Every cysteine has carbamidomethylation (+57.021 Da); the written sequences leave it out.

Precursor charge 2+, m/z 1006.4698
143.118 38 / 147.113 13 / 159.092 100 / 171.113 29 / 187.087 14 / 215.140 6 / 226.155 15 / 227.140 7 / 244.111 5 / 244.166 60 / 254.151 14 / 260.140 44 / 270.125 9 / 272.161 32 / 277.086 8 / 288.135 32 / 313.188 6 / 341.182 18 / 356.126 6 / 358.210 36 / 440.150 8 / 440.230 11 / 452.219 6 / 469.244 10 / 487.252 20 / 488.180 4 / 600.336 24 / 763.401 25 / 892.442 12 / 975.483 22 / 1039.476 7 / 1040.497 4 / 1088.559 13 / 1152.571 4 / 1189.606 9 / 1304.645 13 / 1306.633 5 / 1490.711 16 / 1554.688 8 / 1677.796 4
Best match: GITWGEDTLM(+15.99)EYLENPK
Chance of being right: 99%
Molecular formula: C89H134N20O31S | Matched intensity: 94% | Backbone bonds with an ion: 12 of 16 | Source protein: Cytochrome c, somatic (Cycs, P62897) | Position in protein: 57-73 | Measured neutral mass: 2010.925 Da | Order taken from the database: G1-I2, G5-T8
Fragment ions: 143.118 a2, 147.113 y1, 159.092 imm(W), 171.113 b2, 215.140 internal IT, 226.155 y2-H2O, 227.140 y2-NH3, 244.111 internal WG, 244.166 y2, 254.151 b3-H2O, 260.140 internal TW-CO, 270.125 internal TW-H2O, 272.161 b3, 277.086 internal M(+15.99)E, 288.135 internal TW, 341.182 y3-NH3, 358.210 y3, 440.150 internal M(+15.99)EY, 440.230 b4-H2O, 469.244 y4-H2O, 487.252 y4, 488.180 internal WGED, 600.336 y5, 763.401 y6, 892.442 y7, 975.483 y8-CH4SO, 1039.476 y8, 1088.559 y9-CH4SO, 1152.571 y9, 1189.606 y10-CH4SO, 1304.645 y11-CH4SO, 1490.711 y13-CH4SO, 1554.688 y13

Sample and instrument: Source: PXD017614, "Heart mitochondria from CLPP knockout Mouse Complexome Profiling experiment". Sample source (organism): Mus musculus. Conditions of this sample: material: heart mitochondria; extract: digitonin, BN-PAGE gel slices. Digestion was done with trypsin. Which instrument? Q Exactive. Charge deconvolution was applied to those fragments whose charge was readable.